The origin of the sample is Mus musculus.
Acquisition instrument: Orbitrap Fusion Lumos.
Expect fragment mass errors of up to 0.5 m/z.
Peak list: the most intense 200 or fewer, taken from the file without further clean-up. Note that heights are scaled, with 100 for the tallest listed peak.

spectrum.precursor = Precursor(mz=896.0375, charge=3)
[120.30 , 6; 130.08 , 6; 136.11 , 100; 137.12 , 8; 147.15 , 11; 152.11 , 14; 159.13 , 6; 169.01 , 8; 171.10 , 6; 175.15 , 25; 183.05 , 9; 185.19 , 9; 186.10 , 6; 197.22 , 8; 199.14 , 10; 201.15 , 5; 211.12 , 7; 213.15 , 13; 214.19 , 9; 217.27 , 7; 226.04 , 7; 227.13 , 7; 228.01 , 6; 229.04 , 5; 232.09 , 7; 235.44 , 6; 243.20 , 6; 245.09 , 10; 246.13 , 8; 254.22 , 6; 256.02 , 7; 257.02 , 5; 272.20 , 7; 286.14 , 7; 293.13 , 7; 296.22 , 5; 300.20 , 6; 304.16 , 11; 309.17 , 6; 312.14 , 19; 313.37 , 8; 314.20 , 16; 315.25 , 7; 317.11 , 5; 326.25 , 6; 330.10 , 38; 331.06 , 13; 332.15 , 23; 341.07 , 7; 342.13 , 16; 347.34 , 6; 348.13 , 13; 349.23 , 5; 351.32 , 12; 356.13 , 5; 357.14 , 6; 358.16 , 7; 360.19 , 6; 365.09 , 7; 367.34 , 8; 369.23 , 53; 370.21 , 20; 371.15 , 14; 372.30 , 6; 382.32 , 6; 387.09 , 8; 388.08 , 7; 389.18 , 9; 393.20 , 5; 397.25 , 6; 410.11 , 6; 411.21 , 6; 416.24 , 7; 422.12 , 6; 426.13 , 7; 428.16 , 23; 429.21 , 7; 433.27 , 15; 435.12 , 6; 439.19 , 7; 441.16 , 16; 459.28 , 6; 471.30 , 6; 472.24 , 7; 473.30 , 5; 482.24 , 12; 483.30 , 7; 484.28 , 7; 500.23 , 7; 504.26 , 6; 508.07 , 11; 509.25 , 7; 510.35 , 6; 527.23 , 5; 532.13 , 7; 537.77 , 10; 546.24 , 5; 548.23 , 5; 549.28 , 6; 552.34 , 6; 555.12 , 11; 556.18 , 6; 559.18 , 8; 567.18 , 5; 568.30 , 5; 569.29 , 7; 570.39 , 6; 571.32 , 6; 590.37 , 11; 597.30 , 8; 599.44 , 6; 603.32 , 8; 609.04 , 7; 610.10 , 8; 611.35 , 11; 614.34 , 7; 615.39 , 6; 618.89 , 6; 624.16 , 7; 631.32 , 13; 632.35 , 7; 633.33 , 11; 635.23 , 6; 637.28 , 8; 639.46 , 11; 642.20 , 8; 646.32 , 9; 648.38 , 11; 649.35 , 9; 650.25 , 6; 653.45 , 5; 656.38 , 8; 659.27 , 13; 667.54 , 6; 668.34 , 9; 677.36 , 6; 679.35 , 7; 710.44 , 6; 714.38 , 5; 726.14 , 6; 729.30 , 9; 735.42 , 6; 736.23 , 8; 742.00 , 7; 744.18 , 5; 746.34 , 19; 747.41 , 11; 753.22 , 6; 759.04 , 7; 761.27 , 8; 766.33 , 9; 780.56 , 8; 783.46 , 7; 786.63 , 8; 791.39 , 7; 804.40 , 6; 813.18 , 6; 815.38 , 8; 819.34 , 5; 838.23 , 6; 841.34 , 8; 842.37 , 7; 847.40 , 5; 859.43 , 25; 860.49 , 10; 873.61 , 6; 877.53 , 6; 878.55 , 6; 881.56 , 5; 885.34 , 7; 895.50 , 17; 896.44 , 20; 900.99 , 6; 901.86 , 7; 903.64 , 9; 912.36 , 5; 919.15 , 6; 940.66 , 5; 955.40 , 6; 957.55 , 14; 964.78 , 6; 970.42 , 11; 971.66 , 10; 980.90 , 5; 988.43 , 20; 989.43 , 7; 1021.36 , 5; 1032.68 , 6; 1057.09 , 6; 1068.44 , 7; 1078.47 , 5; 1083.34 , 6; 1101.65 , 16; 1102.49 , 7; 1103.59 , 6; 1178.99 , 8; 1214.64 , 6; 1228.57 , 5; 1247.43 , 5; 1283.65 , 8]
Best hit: ESDMPDEVNIDELLELDS(+79.97)EEER
Match probability: 0.99
Other contenders: none in contention
Formula: C106H169N26O51PS; Theoretical neutral mass: 2685.0888 Da; Explained intensity: 15%; Protein: Protein phosphatase 1 regulatory subunit 14A (Ppp1r14a, Q91VC7); Protein positions: 68-89; Species: Mus musculus; Stretches of unproven order: E1-D3, M4-E7, V8-D17, S18-E19
Peak identities:
175.15 y1+
199.14 b2-H2O+
304.16 y2+ or a3+
314.20 b3-H2O+
332.15 b3+
433.27 y3+
631.32 y5-H3PO4+
632.35 y5-H3PO4+ M+1
729.30 y5+
746.34 y6-H3PO4+
747.41 y6-H3PO4+ M+1
804.40 b7+
859.43 y7-H3PO4+
860.49 y7-H3PO4+ M+1
957.55 y7+ or y16-H3PO4++
988.43 y8-H3PO4+
989.43 y8-H3PO4+ M+1
1101.65 y9-H3PO4+
1102.49 y9-H3PO4+ M+1
1214.64 y10-H3PO4+